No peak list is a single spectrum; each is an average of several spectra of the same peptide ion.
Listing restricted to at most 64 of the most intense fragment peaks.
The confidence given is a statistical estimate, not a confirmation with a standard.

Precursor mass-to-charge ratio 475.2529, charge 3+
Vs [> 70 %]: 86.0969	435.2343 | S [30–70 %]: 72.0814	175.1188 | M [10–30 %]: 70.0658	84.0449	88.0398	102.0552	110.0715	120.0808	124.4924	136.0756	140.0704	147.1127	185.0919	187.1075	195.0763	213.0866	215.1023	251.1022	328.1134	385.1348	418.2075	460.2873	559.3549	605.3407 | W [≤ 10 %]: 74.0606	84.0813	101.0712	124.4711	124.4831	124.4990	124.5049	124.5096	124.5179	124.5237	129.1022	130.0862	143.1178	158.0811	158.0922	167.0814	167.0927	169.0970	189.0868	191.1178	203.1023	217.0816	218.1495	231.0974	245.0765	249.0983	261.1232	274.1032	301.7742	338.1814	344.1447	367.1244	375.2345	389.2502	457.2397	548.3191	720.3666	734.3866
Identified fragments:
y1	175.1188
y3	389.2502
y4	460.2873
y5	559.3549
y1-NH3	158.0922
a1	88.0398
a2	251.1022
imm(V)	72.0814
imm(T)	74.0606
imm(Q-NH3)	84.0449
imm(L/I)	86.0969
imm(Q)	101.0712
imm(H)	110.0715
imm(Y)	136.0756
Peptide call: DYQHHALVATIR
P(correct): 90%
Alternatives: none found
PTMs: none; Molecular formula: C63H98N20O18; Calculated monoisotopic mass: 1422.7368 Da; Bonds covered: 4 of 11

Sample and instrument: Sample organism: Escherichia coli. For these spectra the fragmentation method was HCD.